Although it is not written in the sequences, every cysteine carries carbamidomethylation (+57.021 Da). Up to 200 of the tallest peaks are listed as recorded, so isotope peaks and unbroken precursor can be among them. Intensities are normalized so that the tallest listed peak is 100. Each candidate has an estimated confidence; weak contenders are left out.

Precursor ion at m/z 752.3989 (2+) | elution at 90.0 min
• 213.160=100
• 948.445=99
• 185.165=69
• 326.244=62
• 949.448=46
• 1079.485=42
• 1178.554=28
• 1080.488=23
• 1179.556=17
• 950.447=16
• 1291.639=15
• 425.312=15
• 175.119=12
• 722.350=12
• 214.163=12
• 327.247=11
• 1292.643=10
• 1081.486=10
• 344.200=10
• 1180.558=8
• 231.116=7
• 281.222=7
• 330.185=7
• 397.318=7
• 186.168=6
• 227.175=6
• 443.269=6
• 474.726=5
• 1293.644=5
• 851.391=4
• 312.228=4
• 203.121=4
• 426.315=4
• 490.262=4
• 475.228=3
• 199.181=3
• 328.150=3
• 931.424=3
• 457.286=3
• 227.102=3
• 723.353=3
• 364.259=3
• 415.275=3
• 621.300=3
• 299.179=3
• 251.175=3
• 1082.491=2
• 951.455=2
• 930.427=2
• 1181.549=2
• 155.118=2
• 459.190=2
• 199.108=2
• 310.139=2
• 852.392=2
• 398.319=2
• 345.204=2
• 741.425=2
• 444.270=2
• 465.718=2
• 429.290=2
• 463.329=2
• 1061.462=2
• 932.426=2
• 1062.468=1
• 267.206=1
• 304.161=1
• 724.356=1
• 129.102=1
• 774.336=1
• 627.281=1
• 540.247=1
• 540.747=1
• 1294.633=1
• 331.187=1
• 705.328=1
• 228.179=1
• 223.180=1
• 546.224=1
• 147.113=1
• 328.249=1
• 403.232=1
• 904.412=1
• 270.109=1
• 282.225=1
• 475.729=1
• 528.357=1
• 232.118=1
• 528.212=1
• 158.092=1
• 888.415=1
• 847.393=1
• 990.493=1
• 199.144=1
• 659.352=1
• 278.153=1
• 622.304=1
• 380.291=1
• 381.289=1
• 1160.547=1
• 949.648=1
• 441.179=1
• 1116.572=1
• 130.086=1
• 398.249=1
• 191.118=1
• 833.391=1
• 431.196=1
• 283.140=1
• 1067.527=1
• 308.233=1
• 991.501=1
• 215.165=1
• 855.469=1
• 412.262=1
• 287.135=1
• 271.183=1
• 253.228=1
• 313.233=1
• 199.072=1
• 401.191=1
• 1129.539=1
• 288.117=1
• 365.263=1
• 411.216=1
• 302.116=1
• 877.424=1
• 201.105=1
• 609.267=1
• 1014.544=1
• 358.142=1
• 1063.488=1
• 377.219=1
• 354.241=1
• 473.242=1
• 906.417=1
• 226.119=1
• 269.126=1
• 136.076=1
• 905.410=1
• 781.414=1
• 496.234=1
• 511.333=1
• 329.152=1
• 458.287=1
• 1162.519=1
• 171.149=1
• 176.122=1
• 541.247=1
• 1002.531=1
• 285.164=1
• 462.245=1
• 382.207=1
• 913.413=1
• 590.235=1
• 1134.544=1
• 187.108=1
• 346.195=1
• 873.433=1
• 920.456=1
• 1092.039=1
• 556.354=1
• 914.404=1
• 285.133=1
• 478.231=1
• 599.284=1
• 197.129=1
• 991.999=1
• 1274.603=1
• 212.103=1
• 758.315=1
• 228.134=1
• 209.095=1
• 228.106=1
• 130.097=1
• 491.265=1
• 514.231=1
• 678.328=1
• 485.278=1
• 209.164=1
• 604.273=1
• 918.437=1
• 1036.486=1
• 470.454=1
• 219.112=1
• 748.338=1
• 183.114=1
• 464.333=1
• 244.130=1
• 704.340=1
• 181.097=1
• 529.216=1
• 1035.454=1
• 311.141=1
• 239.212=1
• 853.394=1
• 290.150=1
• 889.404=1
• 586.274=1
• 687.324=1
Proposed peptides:
  VIIVMPETMSVER, probability 99%
Formula: C65H114N16O20S2; Explained intensity: 86%; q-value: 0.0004
Ion assignments: 175.119 -> y1, 304.161 -> y2, 403.232 -> y3, 490.262 -> y4, 621.300 -> y5, 722.350 -> y6, 851.391 -> y7, 948.445 -> y8, 474.726 -> y8(2+), 1079.485 -> y9, 540.247 -> y9(2+), 1178.554 -> y10, 1291.639 -> y11, 213.160 -> b2, 326.244 -> b3, 425.312 -> b4, 556.354 -> b5, 1014.544 -> b9, 158.092 -> y1-NH3, 287.135 -> y2-NH3, 604.273 -> y5-NH3, 704.340 -> y6-H2O, 705.328 -> y6-NH3, 930.427 -> y8-H2O, 931.424 -> y8-NH3, 465.718 -> y8-H2O(2+), 1160.547 -> y10-H2O, 1274.603 -> y11-NH3, 308.233 -> b3-H2O, 185.165 -> a2, 397.318 -> a4, 528.357 -> a5, 187.108 -> int. SV, 199.108 -> int. PE-CO, 199.181 -> int. II-CO, 203.121 -> int. VM-CO, 227.102 -> int. PE, 227.175 -> int. II, 231.116 -> int. VM, 310.139 -> int. PET-H2O, 328.150 -> int. PET, 344.200 -> int. IVM, 358.142 -> int. MPE, 457.286 -> int. IIVM, 459.190 -> int. MPET, 546.224 -> int. PETMS, 176.122 -> y1 M+1, 186.168 -> a2 M+1, 214.163 -> b2 M+1, 215.165 -> b2 M+2, 228.106 -> int. PE M+1, 228.179 -> int. II M+1, 232.118 -> int. VM M+1, 311.141 -> int. PET-H2O M+1, 327.247 -> b3 M+1, 328.249 -> b3 M+2, 329.152 -> int. PET M+1, 345.204 -> int. IVM M+1, 398.319 -> a4 M+1, 426.315 -> b4 M+1, 458.287 -> int. IIVM M+1, 475.228 -> y8(2+) M+1, 475.729 -> y8(2+) M+2, 491.265 -> y4 M+1, 540.747 -> y9(2+) M+1, 541.247 -> y9(2+) M+2, 622.304 -> y5 M+1, 723.353 -> y6 M+1, 724.356 -> y6 M+2, 852.392 -> y7 M+1, 853.394 -> y7 M+2, 932.426 -> y8-NH3 M+1, 949.448 -> y8 M+1, 950.447 -> y8 M+2, 951.455 -> y8 M+3, 1080.488 -> y9 M+1, 1081.486 -> y9 M+2, 1082.491 -> y9 M+3, 1179.556 -> y10 M+1, 1180.558 -> y10 M+2, 1292.643 -> y11 M+1, 1293.644 -> y11 M+2

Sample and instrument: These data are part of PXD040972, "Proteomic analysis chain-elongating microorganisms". Digestion protease: trypsin. The instrument in this experiment was Q Exactive; ions were fragmented by HCD.